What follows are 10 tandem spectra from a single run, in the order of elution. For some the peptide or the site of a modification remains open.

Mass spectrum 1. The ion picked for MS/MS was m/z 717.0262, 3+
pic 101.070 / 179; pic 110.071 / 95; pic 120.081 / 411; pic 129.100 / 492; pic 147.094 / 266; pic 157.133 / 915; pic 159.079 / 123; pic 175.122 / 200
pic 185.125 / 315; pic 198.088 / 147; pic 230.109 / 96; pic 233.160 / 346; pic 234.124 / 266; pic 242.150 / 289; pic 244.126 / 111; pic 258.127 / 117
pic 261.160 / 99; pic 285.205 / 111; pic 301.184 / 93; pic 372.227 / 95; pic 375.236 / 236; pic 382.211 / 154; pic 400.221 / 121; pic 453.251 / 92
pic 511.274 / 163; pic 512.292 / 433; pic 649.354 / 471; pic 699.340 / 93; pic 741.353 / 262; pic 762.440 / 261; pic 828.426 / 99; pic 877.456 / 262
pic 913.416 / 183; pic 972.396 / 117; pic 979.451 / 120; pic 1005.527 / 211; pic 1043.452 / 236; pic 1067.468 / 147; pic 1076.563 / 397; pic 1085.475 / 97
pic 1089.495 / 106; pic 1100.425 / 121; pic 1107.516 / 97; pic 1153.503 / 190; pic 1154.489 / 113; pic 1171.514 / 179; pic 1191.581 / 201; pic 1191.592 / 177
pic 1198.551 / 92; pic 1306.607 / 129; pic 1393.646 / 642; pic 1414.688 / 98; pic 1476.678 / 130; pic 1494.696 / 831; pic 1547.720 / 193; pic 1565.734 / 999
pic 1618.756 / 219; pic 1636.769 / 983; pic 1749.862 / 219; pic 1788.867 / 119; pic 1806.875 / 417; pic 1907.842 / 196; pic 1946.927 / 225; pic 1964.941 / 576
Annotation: 175.122 (y1+ +R), 375.236 (y3+ +SI), 512.292 (y4+ +H), 649.354 (y5+ +H), 762.440 (y6+ +I), 877.456 (y7+ +D), 1005.527 (y8+ +Q), 1076.563 (y9+ +A), 1191.581 (y10+ +D), 1306.607 (y11+ +D), 1393.646 (y12+ +S), 1494.696 (y13+ +T), 1565.734 (y14+ +A), 1636.769 (y15+ +A), 1749.862 (y16+ +L), 1806.875 (y17+ +G), 1964.941 (y19+ +GT), 185.125 (b2+ +AI), 242.150 (b3+ +G), 400.221 (b5+ +TG), 1476.678 (y13-H2O+), 1547.720 (y14-H2O+), 1618.756 (y15-H2O+), 1788.867 (y17-H2O+), 1946.927 (y19-H2O+), 382.211 (b5-H2O+), 157.133 (a2+), 372.227 (a5+), 159.079 (internal GT), 101.070 (Imm-Q), 110.071 (Imm-H)
Best hit: AIGTGLAATSDDAQDIHHSIR, near certain, 99%
Bond coverage: 18 of 20 | Neutral mass: 2148.057 Da

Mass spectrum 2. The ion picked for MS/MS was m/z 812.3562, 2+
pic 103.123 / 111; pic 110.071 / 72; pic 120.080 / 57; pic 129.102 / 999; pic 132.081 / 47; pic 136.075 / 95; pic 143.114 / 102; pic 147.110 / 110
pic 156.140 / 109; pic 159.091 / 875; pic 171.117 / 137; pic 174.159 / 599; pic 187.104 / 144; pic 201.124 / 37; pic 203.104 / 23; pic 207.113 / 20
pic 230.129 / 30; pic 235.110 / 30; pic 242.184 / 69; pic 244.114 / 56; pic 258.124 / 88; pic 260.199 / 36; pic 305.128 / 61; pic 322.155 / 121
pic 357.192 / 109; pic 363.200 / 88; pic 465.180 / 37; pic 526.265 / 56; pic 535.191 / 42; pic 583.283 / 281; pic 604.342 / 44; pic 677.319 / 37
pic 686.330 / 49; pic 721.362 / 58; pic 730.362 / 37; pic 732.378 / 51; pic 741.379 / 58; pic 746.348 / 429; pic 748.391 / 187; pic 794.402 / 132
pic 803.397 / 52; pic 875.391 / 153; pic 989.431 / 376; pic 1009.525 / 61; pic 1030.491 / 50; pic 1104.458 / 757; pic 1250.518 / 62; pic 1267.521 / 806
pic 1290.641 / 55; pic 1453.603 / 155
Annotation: 363.200 (y3+ +STR), 526.265 (y4+ +Y), 583.283 (y5+ +G), 746.348 (y6+ +Y), 875.391 (y7+ +E), 989.431 (y8+ +N), 1104.458 (y9+ +D), 1267.521 (y10+ +Y), 1453.603 (y11+ +W), 357.192 (b3+ +VAW), 230.129 (internal AW-CO), 258.124 (internal AW), 465.180 (internal WYD), 136.075 (Imm-Y), 159.091 (Imm-W)
Best hit: VAWYDNEYGYSTR, near certain, 99%
Bond coverage: 9 of 12 | Neutral mass: 1622.698 Da

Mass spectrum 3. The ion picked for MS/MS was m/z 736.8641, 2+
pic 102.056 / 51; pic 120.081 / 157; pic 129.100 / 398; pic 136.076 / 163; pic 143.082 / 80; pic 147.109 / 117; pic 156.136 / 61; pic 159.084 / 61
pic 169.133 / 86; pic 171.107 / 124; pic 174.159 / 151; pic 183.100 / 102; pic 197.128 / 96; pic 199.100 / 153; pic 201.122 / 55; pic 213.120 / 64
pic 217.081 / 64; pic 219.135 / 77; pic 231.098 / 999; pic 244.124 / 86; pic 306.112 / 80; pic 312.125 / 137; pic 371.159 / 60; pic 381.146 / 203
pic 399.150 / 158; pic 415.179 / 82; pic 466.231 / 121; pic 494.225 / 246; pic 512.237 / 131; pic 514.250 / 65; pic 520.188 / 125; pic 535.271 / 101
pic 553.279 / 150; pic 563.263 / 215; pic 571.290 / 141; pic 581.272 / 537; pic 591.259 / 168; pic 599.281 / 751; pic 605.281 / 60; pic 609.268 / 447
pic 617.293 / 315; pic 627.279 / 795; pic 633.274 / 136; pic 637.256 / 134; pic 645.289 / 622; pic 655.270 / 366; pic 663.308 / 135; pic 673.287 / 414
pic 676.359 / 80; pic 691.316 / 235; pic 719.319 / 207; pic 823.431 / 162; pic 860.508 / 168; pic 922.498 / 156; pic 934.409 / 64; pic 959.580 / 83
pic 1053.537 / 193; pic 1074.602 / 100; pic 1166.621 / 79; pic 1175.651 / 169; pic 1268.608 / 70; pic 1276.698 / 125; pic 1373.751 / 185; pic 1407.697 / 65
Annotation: 676.359 (y6+), 823.431 (y7+ +F), 922.498 (y8+ +V), 1053.537 (y9+ +M), 1166.621 (y10+ +I), 306.112 (b3+ +TGM(ox)), 102.056 (Imm-E), 120.081 (Imm-F)
Best hit: TGM(ox)IMVFGEITTR as its M+1 isotope, likely, 70%
Neutral mass: 1471.714 Da (M+1 peak)

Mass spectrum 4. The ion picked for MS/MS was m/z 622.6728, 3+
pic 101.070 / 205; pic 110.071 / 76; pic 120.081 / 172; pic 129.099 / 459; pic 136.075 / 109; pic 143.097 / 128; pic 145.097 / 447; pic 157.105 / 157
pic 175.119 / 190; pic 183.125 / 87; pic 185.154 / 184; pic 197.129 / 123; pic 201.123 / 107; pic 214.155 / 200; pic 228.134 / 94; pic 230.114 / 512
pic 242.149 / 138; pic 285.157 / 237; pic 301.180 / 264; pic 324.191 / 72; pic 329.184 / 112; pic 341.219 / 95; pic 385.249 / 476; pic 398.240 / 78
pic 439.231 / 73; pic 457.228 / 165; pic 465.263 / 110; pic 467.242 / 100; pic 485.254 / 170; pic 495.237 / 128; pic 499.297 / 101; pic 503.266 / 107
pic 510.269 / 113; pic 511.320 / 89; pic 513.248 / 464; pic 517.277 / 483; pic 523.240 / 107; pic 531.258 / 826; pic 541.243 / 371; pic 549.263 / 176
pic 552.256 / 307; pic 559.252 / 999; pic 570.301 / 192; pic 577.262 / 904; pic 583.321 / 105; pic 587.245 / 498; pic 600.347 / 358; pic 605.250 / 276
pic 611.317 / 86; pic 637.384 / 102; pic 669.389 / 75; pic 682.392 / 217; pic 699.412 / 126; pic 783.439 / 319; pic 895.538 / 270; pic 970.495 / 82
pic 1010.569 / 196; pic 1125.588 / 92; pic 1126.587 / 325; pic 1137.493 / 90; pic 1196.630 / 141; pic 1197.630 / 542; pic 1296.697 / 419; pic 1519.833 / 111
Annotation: none made
Best hit: unknown
Neutral mass: 1864.997 Da

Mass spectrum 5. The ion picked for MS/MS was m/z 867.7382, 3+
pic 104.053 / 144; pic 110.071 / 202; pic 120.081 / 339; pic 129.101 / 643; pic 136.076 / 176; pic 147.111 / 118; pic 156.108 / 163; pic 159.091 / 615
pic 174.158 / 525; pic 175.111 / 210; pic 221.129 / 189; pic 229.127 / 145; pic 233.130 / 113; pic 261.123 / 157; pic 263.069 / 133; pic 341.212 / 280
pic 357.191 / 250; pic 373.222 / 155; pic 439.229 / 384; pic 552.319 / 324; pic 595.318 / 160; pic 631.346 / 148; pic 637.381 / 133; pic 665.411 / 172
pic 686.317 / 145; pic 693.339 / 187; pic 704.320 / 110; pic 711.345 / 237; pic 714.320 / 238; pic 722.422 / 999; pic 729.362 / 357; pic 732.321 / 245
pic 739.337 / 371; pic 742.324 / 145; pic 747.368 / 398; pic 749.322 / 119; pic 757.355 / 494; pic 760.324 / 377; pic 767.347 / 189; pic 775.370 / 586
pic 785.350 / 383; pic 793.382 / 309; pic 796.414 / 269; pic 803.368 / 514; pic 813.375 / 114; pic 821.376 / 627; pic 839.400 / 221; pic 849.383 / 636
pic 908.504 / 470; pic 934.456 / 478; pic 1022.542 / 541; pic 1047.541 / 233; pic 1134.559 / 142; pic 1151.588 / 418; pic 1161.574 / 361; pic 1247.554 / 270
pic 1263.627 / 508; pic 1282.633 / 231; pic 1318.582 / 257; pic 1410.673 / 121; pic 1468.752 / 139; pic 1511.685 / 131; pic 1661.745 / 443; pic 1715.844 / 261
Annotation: 439.229 (y3+ +TYR), 552.319 (y4+ +I), 665.411 (y5+ +L), 722.422 (y6+ +G), 908.504 (y7+ +W), 1022.542 (y8+ +N), 1151.588 (y9+ +E), 1282.633 (y10+ +M), 1410.673 (y12+ +GA), 1715.844 (y15+ +FSA), 263.069 (b2+ +M(ox)D), 1247.554 (b12+), 1318.582 (b13+ +A), 1134.559 (y9-NH3+), 357.191 (internal WGL), 104.053 (Imm-M), 110.071 (Imm-H), 120.081 (Imm-F), 136.076 (Imm-Y), 159.091 (Imm-W)
Best hit: M(ox)DSVAVHEFSAGAMENWGLITYR as its M+1 isotope, near certain, 98%
Bond coverage: 12 of 22 | Neutral mass: 2600.193 Da (M+1 peak)

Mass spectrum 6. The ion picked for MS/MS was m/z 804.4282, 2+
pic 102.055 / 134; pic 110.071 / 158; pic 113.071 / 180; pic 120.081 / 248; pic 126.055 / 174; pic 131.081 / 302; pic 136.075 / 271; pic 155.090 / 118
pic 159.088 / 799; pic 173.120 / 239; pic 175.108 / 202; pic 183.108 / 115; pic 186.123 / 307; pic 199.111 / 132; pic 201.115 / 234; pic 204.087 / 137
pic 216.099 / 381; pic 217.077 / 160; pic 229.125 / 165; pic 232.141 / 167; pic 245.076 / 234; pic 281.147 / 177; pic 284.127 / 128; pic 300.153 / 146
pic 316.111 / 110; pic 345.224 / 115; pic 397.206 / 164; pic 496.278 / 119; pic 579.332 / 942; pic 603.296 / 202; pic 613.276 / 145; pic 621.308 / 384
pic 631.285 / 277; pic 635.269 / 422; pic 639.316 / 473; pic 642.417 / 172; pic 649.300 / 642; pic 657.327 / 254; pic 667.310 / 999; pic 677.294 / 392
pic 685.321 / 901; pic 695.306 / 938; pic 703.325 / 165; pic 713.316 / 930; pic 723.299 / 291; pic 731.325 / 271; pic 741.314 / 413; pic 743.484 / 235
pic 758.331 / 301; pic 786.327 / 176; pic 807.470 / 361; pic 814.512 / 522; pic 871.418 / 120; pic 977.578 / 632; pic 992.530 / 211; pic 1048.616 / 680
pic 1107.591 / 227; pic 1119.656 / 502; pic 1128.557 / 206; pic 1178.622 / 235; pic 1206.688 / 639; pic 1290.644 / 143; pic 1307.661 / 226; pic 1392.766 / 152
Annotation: 743.484 (y7+), 814.512 (y8+ +A), 977.578 (y9+ +Y), 1048.616 (y10+ +A), 1119.656 (y11+ +A), 1206.688 (y12+ +S), 1392.766 (y13+ +W), 216.099 (b2+ +TN), 631.285 (b6+), 613.276 (b6-H2O+), 136.075 (Imm-Y)
Best hit: TNWSAAYATGLLLAR, very likely, 85% / TNWSAAYATGLLIAR, long shot, 15%
Bond coverage: 7 of 14 | Neutral mass: 1606.842 Da

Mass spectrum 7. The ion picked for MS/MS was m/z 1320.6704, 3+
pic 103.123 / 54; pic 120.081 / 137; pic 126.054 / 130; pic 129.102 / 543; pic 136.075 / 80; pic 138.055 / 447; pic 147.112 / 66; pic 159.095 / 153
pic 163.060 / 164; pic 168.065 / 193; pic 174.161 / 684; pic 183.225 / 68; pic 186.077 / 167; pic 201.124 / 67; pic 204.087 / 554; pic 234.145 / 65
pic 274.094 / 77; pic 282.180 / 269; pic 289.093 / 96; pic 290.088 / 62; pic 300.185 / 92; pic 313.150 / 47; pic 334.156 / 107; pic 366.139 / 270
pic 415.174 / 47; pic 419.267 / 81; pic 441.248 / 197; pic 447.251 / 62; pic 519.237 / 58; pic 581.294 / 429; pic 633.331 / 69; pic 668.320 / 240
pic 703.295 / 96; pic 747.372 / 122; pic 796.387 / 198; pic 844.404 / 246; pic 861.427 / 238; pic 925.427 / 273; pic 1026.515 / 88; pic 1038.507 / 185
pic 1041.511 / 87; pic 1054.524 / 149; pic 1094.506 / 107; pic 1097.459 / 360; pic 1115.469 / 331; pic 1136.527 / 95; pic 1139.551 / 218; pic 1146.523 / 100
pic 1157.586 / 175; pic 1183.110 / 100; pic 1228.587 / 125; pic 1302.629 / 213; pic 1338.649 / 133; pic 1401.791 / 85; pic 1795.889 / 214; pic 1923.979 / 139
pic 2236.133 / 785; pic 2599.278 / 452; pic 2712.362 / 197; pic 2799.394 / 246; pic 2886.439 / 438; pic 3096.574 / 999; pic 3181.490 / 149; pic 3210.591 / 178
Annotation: 147.112 (y1+ +K), 234.145 (y2+ +S), 581.294 (y5+ +PSY), 668.320 (y6+ +S), 796.387 (y7+ +Q), 925.427 (y8+ +E), 1038.507 (y9+ +I), 1139.551 (y10+ +T), 1338.649 (y12+ +AQ), 1795.889 (y16+), 1923.979 (y17+ +K), 1026.515 (y18++ +Q), 2236.133 (y20+ +PS), 1183.110 (y21++ +E), 2599.278 (y23+ +SF), 2712.362 (y24+ +L), 2799.394 (y25+ +S), 2886.439 (y26+ +S), 3096.574 (y28+ +PI), 3210.591 (y29+ +N), 633.331 (b5+), 747.372 (b6+ +N), 861.427 (b7+ +N), 129.102 (y1-H2O+), 282.180 (b3-H2O+), 844.404 (b7-NH3+), 1054.524 (b9-NH3+), 1228.587 (b11-NH3+), 201.124 (internal SI), 313.150 (internal PSQ), 334.156 (internal FW), 415.174 (internal WNN), 441.248 (internal PSQK), 120.081 (Imm-F), 136.075 (Imm-Y)
Best hit: VSIFWNNPISSLSFEPSQKPVFNAQTIEQSPSYSK as its M+3 isotope, near certain, 99%
Bond coverage: 21 of 34 | Neutral mass: 3958.989 Da (M+3 peak)

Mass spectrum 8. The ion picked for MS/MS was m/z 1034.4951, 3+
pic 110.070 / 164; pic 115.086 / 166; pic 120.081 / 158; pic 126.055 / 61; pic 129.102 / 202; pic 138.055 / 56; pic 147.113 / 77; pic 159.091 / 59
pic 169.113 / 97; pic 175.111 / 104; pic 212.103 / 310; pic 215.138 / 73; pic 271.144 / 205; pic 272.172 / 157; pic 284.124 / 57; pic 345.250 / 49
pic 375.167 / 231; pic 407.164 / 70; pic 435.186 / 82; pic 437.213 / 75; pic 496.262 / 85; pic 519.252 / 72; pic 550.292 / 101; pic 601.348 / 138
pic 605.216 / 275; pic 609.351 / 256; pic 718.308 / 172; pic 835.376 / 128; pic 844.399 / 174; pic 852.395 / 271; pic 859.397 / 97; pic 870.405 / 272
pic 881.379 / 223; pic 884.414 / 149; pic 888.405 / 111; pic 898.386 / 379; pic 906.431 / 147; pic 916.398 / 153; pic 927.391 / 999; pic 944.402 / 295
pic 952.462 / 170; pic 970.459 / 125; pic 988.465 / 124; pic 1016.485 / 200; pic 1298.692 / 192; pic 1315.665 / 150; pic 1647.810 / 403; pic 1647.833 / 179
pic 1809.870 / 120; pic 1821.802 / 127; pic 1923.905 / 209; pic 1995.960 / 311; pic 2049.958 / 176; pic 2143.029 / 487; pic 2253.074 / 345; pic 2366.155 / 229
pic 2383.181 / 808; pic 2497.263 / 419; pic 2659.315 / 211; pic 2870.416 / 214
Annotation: 272.172 (y2+ +PR), 496.262 (y4+ +HS), 609.351 (y5+ +I), 1298.692 (y12+), 1647.833 (y15+ +PN(deam)H), 1995.960 (y18+ +ANY), 2143.029 (y19+ +F), 2497.263 (y22+ +ILQ), 605.216 (b5+), 718.308 (b6+ +I), 2253.074 (y20-H2O+), 2366.155 (y21-H2O+), 375.167 (internal PNY), 110.070 (Imm-H), 120.081 (Imm-F)
Best hit: DDPNYILQFANYPN(deam)HSGLGLFDIHSPR, likely, 80% / DDPNYILQFAN(deam)YPNHSGLGLFDIHSPR, long shot, 5%
Neutral mass: 3100.463 Da

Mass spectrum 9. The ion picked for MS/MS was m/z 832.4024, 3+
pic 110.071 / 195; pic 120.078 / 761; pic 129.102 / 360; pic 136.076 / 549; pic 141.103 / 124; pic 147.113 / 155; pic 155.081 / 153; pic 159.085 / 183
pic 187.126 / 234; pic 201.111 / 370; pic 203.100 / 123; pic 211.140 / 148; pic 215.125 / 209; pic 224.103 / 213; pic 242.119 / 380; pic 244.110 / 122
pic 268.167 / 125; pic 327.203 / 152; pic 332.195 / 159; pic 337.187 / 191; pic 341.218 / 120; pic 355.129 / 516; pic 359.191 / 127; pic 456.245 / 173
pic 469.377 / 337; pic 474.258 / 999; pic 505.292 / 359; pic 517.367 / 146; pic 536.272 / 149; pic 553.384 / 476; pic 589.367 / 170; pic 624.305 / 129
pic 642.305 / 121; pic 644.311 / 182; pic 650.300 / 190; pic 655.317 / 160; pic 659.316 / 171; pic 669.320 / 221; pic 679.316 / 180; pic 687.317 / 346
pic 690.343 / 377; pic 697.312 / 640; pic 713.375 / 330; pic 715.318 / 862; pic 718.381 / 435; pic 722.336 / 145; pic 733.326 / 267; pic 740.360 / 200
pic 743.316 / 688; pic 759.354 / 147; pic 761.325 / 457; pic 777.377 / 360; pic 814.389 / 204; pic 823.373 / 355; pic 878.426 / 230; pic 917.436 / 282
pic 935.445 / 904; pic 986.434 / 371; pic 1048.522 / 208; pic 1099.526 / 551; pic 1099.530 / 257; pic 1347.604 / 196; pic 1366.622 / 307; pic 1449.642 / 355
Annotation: 147.113 (y1+ +K), 332.195 (y3+ +GQ), 690.343 (y7+), 777.377 (y8+ +S), 878.426 (y9+ +T), 935.445 (y10+ +G), 1048.522 (y11+ +L), 823.373 (b7+), 986.434 (b8+ +Y), 1099.526 (b9+ +L), 659.316 (b11++ +FA), 129.102 (y1-H2O+), 759.354 (y8-H2O+), 917.436 (y10-H2O+), 650.300 (b11-H2O++), 715.318 (b12-NH3++), 359.191 (internal LGTS), 110.071 (Imm-H), 120.078 (Imm-F), 136.076 (Imm-Y)
Best hit: SPEHMIQYLFAELGTSGSVDGQK as its M+1 isotope, near certain, 99%
Bond coverage: 11 of 22 | Neutral mass: 2494.185 Da (M+1 peak)

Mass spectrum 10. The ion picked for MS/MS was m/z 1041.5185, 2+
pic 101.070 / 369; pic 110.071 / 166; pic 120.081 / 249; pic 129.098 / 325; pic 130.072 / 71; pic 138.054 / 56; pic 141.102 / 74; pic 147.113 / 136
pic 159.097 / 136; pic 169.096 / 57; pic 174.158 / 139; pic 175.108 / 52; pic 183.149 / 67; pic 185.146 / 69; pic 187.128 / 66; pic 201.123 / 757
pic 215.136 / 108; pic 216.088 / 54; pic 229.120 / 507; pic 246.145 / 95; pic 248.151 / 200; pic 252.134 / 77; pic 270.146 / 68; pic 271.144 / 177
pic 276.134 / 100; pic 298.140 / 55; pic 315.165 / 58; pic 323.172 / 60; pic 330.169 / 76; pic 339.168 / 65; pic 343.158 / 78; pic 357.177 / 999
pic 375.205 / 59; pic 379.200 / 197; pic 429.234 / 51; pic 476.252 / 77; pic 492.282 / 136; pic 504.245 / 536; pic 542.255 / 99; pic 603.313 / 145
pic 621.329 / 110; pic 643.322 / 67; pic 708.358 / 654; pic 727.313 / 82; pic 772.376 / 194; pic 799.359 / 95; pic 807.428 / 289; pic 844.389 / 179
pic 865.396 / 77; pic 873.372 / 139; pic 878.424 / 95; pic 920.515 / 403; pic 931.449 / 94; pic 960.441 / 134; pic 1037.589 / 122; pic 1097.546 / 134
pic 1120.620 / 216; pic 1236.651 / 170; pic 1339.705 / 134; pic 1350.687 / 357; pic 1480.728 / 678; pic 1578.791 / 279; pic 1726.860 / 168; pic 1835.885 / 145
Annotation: 147.113 (y1+ +K), 379.200 (y3+ +MT), 492.282 (y4+ +I), 621.329 (y5+ +E), 708.358 (y6+ +S), 807.428 (y7+ +V), 920.515 (y8+ +L), 1120.620 (y10+ +SL), 1350.687 (y12+ +DN(deam)), 1578.791 (y14+ +VE), 229.120 (b2+ +DI), 357.177 (b3+ +Q), 504.245 (b4+ +F), 603.313 (b5+ +V), 339.168 (b3-H2O+), 201.123 (a2+), 476.252 (a4+), 276.134 (internal QF), 375.205 (internal QFV), 429.234 (internal N(deam)SLL), 101.070 (Imm-Q), 120.081 (Imm-F)
Best hit: DIQFVEDN(deam)SLLVSEIMTK, very likely, 90%
Bond coverage: 13 of 17 | Neutral mass: 2081.022 Da

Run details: Proteins were proteolysed with trypsin.